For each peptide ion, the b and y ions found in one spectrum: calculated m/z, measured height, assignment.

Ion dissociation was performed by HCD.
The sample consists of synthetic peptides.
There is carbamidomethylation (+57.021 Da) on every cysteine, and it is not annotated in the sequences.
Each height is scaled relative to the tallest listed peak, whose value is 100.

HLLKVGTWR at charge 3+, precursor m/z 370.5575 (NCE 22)
175.1190: 7 (y1)
231.6266: 2 (y3^2)
246.6683: 5 (b4^2)
251.1503: 38 (b2)
260.1373: 1 (y4^2)
296.2025: 40 (b5^2)
309.6715: 12 (y5^2)
324.7132: 4 (b6^2)
361.1983: 13 (y2)
364.2343: 17 (b3)
373.7190: 13 (y6^2)
375.2371: 1 (b7^2)
430.2610: 23 (y7^2)
462.2459: 16 (y3)
486.8031: 31 (y8^2)
492.3293: 21 (b4)
519.2674: 100 (y4)
618.3358: 27 (y5)
746.4308: 6 (y6)

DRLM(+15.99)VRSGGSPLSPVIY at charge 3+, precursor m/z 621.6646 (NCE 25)
182.0812: 16 (y1)
295.1652: 15 (y2)
491.2864: 5 (y4)
538.2693: 1 (b10^2)
578.3184: 1 (y5)
643.3377: 7 (b12^2)
686.8537: 36 (b13^2)
735.3801: 1 (b14^2)
784.9143: 100 (b15^2)
841.4564: 26 (b16^2)

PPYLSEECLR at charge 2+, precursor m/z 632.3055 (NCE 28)
175.1190: 8 (y1)
195.1128: 5 (b2)
288.2030: 2 (y2)
358.1761: 10 (b3)
448.2337: 6 (y3)
471.2602: 10 (b4)
535.2527: 3 (y8^2)
558.2922: 4 (b5)
577.2762: 9 (y4)
583.7792: 100 (y9^2)
687.3348: 3 (b6)
706.3188: 7 (y5)
793.3509: 35 (y6)
816.3774: 4 (b7)
906.4349: 28 (y7)
976.4081: 2 (b8)
1069.4983: 19 (y8)
1089.4921: 2 (b9)
1166.5510: 23 (y9)

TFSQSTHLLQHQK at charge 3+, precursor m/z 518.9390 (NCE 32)
147.1128: 10 (y1)
249.1234: 19 (b2)
275.1714: 7 (y2)
336.1554: 1 (b3)
383.7321: 1 (y6^2)
412.2303: 12 (y3)
452.2616: 8 (y7^2)
502.7854: 5 (y8^2)
540.2889: 7 (y4)
546.3015: 16 (y9^2)
572.2933: 2 (b10^2)
610.3307: 8 (y10^2)
653.3729: 15 (y5)
653.8467: 100 (y11^2)
727.3810: 17 (y12^2)
766.4570: 12 (y6)
789.3526: 1 (b7)
903.5159: 7 (y7)
1004.5636: 5 (y8)
1091.5956: 7 (y9)

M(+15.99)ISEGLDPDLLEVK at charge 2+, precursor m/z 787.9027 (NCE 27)
147.1128: 7 (y1)
246.1812: 15 (y2)
261.1267: 91 (b2)
348.1588: 37 (b3)
375.2238: 15 (y3)
407.2395: 1 (y7^2)
477.2014: 13 (b4)
488.3079: 13 (y4)
534.2228: 12 (b5)
549.8057: 1 (y10^2)
601.3920: 14 (y5)
614.3270: 1 (y11^2)
647.3069: 8 (b6)
657.8430: 3 (y12^2)
714.3850: 1 (y13^2)
716.4189: 2 (y6)
762.3339: 15 (b7)
813.4716: 100 (y7)
928.4986: 48 (y8)
974.4135: 2 (b9)
1041.5826: 14 (y9)
1087.4976: 3 (b10)
1098.6041: 58 (y10)
1200.5817: 2 (b11)
1227.6467: 28 (y11)
1314.6787: 96 (y12)
1329.6243: 3 (b12)
1427.7628: 4 (y13)